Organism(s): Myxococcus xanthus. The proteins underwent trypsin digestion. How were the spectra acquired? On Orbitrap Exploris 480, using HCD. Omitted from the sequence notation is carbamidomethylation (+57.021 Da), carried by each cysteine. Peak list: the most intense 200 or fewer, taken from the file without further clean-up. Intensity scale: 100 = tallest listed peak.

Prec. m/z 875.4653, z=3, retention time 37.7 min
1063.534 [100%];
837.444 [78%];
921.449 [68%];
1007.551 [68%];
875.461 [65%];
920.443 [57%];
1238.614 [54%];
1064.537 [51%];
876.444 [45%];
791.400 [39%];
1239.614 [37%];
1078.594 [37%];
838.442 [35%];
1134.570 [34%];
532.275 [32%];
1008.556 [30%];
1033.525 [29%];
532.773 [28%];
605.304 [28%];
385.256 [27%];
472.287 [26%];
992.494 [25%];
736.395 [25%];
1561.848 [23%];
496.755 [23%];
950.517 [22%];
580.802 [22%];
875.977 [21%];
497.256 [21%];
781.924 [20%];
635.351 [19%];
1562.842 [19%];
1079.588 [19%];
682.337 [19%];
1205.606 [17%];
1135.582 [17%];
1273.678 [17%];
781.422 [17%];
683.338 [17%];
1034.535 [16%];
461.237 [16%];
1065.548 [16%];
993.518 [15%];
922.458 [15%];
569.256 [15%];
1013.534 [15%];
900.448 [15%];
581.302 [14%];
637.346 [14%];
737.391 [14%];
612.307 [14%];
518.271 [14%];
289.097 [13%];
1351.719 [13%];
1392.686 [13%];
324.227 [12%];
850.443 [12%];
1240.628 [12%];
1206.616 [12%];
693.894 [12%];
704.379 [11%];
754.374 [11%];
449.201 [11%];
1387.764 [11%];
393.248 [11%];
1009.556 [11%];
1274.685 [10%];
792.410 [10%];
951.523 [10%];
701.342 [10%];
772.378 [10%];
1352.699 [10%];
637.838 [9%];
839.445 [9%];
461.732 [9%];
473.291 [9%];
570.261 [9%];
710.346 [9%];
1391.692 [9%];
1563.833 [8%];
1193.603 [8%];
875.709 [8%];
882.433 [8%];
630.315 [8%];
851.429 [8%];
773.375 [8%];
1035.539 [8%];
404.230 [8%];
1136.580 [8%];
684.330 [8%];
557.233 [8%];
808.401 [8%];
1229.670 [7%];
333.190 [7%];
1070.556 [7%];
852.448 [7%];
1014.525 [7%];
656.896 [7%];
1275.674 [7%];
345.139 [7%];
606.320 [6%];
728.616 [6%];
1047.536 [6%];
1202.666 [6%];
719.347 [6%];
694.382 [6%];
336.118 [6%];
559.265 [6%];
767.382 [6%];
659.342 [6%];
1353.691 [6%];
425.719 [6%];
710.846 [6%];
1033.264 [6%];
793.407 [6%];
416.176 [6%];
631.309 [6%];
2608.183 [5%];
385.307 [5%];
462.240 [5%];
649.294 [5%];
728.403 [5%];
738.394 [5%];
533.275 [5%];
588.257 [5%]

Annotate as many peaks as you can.
385.256 y3, 472.287 y4, 635.351 y5, 736.395 y6, 837.444 y7, 950.517 y8, 1007.551 y9, 1078.594 y10, 1238.614 y11, 1351.719 y12, 1561.848 y14, 781.422 y14²⁺, 852.448 y16²⁺, 682.337 b6, 850.443 b8, 921.449 b9, 992.494 b10, 1063.534 b11, 1273.678 b13, 1134.570 y22-NH3²⁺, 1035.539 a11, 875.461 p³⁺, 289.097 internal-CAG, 324.227 internal-PLL, 449.201 internal-TYSP, 461.237 internal-YSPL, 569.256 internal-PENLD, 462.240 internal-YSPL isotope, 473.291 y4 isotope, 570.261 internal-PENLD isotope, 683.338 b6 isotope, 781.924 y14²⁺ isotope, 838.442 y7 isotope, 839.445 y7 2nd isotope, 922.458 b9 isotope, 951.523 y8 isotope, 1008.556 y9 isotope, 1009.556 y9 2nd isotope, 1064.537 b11 isotope, 1065.548 b11 2nd isotope, 1079.588 y10 isotope, 1239.614 y11 isotope, 1240.628 y11 2nd isotope, 1274.685 b13 isotope, 1562.842 y14 isotope, 1563.833 y14 2nd isotope

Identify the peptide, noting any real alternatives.
IPENLDPAAAAPLLCAGITTYSPLR
Match confidence: 98%
Likely interfering peptide: TISEQAAAQLGYDAATIESVSNAWK, 3+, precursor 875.43. Ions: 333.190 y2, 404.230 y3, 518.271 y4, 605.304 y5, 701.342 b7, 772.378 b8, 791.400 y7, 920.443 y8, 1033.525 y9, 1205.606 y11